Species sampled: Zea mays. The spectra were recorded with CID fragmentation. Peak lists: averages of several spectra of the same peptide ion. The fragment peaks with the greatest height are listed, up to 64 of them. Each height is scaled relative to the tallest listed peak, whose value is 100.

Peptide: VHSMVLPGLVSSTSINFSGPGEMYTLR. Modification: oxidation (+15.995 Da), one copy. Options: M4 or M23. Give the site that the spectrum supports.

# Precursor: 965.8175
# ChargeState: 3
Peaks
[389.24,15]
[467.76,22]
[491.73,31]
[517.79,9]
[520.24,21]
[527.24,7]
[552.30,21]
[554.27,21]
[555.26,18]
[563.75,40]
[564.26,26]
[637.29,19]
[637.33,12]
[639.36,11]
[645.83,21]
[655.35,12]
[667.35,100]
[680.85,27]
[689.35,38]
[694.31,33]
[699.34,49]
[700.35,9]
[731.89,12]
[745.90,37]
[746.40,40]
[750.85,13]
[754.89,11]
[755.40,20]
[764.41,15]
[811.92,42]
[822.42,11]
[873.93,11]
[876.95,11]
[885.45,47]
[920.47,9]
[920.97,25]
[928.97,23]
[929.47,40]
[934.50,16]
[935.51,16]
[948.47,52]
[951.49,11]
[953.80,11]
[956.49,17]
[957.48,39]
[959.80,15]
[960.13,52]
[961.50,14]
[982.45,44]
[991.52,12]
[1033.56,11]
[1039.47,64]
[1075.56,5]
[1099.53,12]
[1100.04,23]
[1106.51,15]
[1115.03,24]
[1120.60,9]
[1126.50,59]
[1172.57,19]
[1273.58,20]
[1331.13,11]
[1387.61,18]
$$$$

The ion evidence from b6 at 667.35, y9 at 1039.47 and y10 at 1126.50 matches a modified M23 and not a modification on M4. So it is M23: VHSMVLPGLVSSTSINFSGPGEM(+15.99)YTLR.

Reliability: 0.99
Annotation: y3 at 389.24, y4 at 552.30, y5 at 699.34, y8 at 982.45, y8++ at 491.73, y9 at 1039.47, y9++ at 520.24, y10 at 1126.50, y10++ at 563.75, y11 at 1273.58, y11++ at 637.29, y12 at 1387.61, y12++ at 694.31, y13++ at 750.85, y21++ at 1115.03, b5 at 554.27, b6 at 667.35, b7 at 764.41, b9 at 934.50, b9++ at 467.76, b10 at 1033.56, b11 at 1120.60, b15++ at 754.89, b16++ at 811.92, b17++ at 885.45, b18++ at 928.97, b19++ at 957.48, b23++ at 1172.57, y10-NH3++ at 555.26, y21-NH3++ at 1106.51, b7-H2O at 746.40, b13-H2O++ at 645.83, b14-H2O++ at 689.35, b15-H2O++ at 745.90, b17-NH3++ at 876.95, b18-NH3++ at 920.47, b19-H2O++ at 948.47, a6 at 639.36, p-H2O+++ at 959.80, p-NH3+++ at 960.13, y10++ 13C at 564.26, y5 13C at 700.35, b18++ 13C at 929.47, b9 13C at 935.51